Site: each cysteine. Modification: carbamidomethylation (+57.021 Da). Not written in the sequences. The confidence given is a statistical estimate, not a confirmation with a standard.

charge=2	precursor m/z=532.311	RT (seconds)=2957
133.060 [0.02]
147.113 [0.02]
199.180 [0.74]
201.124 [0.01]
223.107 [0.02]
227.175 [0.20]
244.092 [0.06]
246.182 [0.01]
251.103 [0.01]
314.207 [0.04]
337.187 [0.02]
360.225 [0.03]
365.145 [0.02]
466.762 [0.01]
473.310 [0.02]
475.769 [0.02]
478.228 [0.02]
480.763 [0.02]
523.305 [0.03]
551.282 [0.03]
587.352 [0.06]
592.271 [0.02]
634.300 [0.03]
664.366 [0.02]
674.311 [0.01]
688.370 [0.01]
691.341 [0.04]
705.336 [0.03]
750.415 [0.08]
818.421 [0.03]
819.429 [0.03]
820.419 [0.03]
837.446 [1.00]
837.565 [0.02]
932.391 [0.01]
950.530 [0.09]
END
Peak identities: 147.113 is y(1); 246.182 is y(2); 360.225 is y(3); 473.310 is y(4); 587.352 is y(5); 750.415 is y(6); 837.446 is y(7); 950.530 is y(8); 475.769 is y(8)++; 227.175 is b(2); 314.207 is b(3); 819.429 is y(7)-H2O; 820.419 is y(7)-NH3; 466.762 is y(8)-H2O++; 199.180 is a(2); 523.305 is precursor-H2O++; 201.124 is int(IS); 223.107 is int(SY-CO); 251.103 is int(SY); 365.145 is int(SYN); 478.228 is int(ISYN)
Putative peptide: LISYNLNVK (confidence 99%)
Modifications: none | Chemical formula: C49H82N12O14 | Calculated monoisotopic mass: 1062.6073 Da | From protein: Elongator complex protein 1 (elp1, O59704) | Location: 537-545 | Measured neutral mass: 1062.607 Da

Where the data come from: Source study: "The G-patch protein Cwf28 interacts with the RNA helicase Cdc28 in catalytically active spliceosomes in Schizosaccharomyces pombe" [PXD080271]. The sample was taken from Schizosaccharomyces pombe. Sample details: strain: h- cwf28-TAP::KanMX4; genotype: Cwf28 C-terminally TAP-tagged; material: tandem affinity purification eluate from cells; treatment: bait: Cwf28-TAP; medium: YE + 5S, 32 °C; extract: tandem affinity purification, tryptic digest. Protein cleavage by trypsin. Measured on LTQ Orbitrap Elite (HCD).